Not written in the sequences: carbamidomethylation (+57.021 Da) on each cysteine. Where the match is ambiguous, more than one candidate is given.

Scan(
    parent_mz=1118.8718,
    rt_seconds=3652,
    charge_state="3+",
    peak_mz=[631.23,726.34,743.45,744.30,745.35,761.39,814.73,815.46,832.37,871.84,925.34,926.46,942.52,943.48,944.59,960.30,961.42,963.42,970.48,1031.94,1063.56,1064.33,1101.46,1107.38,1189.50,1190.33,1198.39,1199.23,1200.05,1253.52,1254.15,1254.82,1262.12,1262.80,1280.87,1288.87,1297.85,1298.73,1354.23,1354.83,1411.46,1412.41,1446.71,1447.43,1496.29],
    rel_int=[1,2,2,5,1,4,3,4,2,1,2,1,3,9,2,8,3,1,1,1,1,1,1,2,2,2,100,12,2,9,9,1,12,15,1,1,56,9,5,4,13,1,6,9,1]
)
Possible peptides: {"FDTVANLAQPGDWVVIELGHNDGGSLSTDNGR": "90%"}
PTMs: none
Bond coverage: 6 of 31
Observed mass: 3353.594 Da
Order not shown by the fragments: F1-V4, N6-L7, P10-I16, E17-R32
Fragment assignments: 761.39 is b7 | 814.73 is y16++ | 942.52 is b9-H2O | 943.48 is b9-NH3 | 944.59 is b9-NH3 isotope | 960.30 is b9 | 961.42 is b9 isotope | 1198.39 is y23++ | 1262.12 is y24++ | 1297.85 is y25++ | 1411.46 is y27++ | 1446.71 is y28++

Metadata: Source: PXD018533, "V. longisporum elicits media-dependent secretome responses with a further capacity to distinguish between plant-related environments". Sample origin: Verticillium longisporum. Sample conditions: strain: Vl43; material: culture supernatant (exoproteome); medium: simulated xylem medium; time: 4 days in test medium after 4 days pre-culture. Proteins were cut into peptides with trypsin. The peptide ions were fragmented by CID; the mass spectrometer was LTQ Orbitrap Velos. Low-resolution MS/MS; allow 0.5 m/z on fragment masses.